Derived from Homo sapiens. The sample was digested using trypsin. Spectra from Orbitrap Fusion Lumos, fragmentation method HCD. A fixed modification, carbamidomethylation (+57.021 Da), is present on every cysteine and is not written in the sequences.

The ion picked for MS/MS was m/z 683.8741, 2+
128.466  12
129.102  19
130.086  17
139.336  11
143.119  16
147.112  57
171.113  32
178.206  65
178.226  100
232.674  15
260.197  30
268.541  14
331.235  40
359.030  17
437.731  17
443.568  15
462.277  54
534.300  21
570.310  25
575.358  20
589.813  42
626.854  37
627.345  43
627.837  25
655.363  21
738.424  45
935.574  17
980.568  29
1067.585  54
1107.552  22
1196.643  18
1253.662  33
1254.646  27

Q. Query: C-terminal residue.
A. Lysine [K].

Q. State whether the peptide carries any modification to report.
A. Yes - a diglycine remnant of ubiquitin on K5.

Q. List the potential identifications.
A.
1. LGESK[+114.0429]YLMALK, 99%

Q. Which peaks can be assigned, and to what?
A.
129.102: y1-18
130.086: y1-17
143.119: a2
147.112: y1
171.113: b2
260.197: y2
331.235: y3
462.277: y4
534.300: y8^2+
575.358: y5
589.813: y9-18^2+
738.424: y6
980.568: y7
1067.585: y8
1107.552: b9
1196.643: y9
1253.662: y10

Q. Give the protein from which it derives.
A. Methionine aminopeptidase 2 (METAP2, P50579), residues 423 to 433.

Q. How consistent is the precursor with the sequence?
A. The error is +0.7 ppm, given a calculated m/z of 683.8736.

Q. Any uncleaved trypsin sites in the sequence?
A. None.